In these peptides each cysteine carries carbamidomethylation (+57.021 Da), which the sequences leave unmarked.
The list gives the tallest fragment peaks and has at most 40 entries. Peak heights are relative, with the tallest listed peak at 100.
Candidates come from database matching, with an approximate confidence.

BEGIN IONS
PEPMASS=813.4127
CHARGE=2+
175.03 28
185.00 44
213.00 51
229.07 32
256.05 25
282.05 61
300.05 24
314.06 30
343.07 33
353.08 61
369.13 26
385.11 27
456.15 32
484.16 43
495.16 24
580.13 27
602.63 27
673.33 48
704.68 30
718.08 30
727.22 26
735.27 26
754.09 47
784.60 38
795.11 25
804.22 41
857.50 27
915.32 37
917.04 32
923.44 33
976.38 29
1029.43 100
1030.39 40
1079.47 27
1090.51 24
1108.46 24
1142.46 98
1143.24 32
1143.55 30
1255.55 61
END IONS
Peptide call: DPSALLNTSFYLER - 99%
Chemical formula: C73H112N18O24
Calculated monoisotopic mass: 1624.8097 Da
Precursor mass error: +0.7 ppm
Matched intensity: 54%
Backbone bonds with an ion: 9 of 13
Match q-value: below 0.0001
Protein: Lipolytic enzyme, G-D-S-L (Tery_3229, Q10ZH8)
Location: 89-102
Precursor neutral mass: 1624.811 Da
Order not shown by the fragments: D1-P2, T8-S9, Y11-E13
Identified fragments:
- y1, 175.03
- a2, 185.00
- b2, 213.00
- b3-H2O, 282.05
- b3, 300.05
- a4, 343.07
- b4-H2O, 353.08
- a5, 456.15
- b5, 484.16
- y4, 580.13
- y5, 727.22
- parent-H2O 2+, 804.22
- y7, 915.32
- y8, 1029.43
- y8 13C, 1030.39
- y9, 1142.46
- y10, 1255.55

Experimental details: Organism: Trichodesmium erythraeum IMS101. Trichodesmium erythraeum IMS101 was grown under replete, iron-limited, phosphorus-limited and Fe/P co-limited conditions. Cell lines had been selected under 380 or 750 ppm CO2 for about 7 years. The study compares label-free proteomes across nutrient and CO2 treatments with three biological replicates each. Experimental condition: strain: IMS101. Protein digestion was performed with trypsin. Instrument used: Orbitrap Fusion. Fragment tolerance: 0.5 m/z.